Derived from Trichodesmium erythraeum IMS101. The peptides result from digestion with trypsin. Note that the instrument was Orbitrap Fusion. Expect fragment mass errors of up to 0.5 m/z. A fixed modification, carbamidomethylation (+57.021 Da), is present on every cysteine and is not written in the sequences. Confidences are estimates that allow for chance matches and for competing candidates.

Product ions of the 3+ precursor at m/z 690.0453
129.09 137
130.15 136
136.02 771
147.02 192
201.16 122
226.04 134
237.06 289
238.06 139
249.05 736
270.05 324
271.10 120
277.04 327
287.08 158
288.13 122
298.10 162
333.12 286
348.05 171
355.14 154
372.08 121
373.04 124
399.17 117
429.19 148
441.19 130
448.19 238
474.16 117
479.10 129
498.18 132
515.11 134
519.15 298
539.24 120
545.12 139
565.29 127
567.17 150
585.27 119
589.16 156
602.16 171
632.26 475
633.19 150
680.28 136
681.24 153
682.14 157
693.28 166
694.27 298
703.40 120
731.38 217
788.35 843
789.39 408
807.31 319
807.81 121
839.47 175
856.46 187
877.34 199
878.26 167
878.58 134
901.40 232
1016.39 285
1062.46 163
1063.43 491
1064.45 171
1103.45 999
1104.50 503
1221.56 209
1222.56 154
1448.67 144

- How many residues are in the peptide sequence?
  18 residues.

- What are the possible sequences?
  VHGPTELIYSDFRPVPLK
Probability: 0.99

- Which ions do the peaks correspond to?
  147.02	y1
277.04	y5^2
355.14	y6^2
1221.56	y10
237.06	b2
680.28	b12^2
807.31	b14^2
129.09	y1-H2O
373.04	b4-H2O
474.16	b5-H2O
839.47	y14^2 or y7-NH3
856.46	y7 or b15^2
136.02	imm. Y
1222.56	y10+i